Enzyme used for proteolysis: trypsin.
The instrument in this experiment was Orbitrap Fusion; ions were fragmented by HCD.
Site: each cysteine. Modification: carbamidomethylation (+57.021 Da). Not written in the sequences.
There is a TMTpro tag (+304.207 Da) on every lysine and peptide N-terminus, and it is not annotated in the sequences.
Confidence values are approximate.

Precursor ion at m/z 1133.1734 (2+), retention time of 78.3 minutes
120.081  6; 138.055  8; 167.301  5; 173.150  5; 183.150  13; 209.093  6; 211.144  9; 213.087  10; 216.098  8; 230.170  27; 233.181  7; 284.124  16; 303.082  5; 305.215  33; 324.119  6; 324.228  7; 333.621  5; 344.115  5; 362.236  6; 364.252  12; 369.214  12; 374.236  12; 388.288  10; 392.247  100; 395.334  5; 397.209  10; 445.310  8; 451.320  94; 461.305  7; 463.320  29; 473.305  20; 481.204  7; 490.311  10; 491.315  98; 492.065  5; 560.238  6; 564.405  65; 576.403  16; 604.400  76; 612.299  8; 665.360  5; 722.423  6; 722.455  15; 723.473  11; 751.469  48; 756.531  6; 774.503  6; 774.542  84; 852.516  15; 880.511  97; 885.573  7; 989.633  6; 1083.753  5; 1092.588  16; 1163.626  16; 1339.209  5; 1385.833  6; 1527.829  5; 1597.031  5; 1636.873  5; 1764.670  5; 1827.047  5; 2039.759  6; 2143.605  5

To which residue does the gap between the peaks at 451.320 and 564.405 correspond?
Observed 113.085, residue mass 113.084, matched to leucine or isoleucine (L/I).

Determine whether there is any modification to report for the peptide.
Modifications to report: none.

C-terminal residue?
K = lysine.

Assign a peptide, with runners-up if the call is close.
SVIFEPDAISQPILK (confidence 99%)

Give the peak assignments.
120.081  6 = imm F; 138.055  8 = ?; 167.301  5 = ?; 173.150  5 = ?; 183.150  13 = internal-PI-CO; 209.093  6 = ?; 211.144  9 = internal-PI; 213.087  10 = internal-PD; 216.098  8 = internal-SQ; 230.170  27 = ?; 233.181  7 = ?; 284.124  16 = internal-PDA; 303.082  5 = ?; 305.215  33 = intact tag; 324.119  6 = ?; 324.228  7 = internal-PIL; 333.621  5 = ?; 344.115  5 = ?; 362.236  6 = ?; 364.252  12 = a1; 369.214  12 = ?; 374.236  12 = ?; 388.288  10 = ?; 392.247  100 = b1; 395.334  5 = ?; 397.209  10 = internal-PDAI; 445.310  8 = ?; 451.320  94 = y1; 461.305  7 = ?; 463.320  29 = a2; 473.305  20 = b2-H2O; 481.204  7 = ?; 490.311  10 = ?; 491.315  98 = b2; 492.065  5 = ?; 560.238  6 = ?; 564.405  65 = y2; 576.403  16 = a3; 604.400  76 = b3; 612.299  8 = internal-PDAISQ; 665.360  5 = ?; 722.423  6 = ?; 722.455  15 = ?; 723.473  11 = a4; 751.469  48 = b4; 756.531  6 = y4-H2O; 774.503  6 = ?; 774.542  84 = y4; 852.516  15 = a5; 880.511  97 = b5; 885.573  7 = y5-NH3; 989.633  6 = y6; 1083.753  5 = ?; 1092.588  16 = b7; 1163.626  16 = b8; 1339.209  5 = ?; 1385.833  6 = y10; 1527.829  5 = ?; 1597.031  5 = ?; 1636.873  5 = ?; 1764.670  5 = ?; 1827.047  5 = ?; 2039.759  6 = ?; 2143.605  5 = ?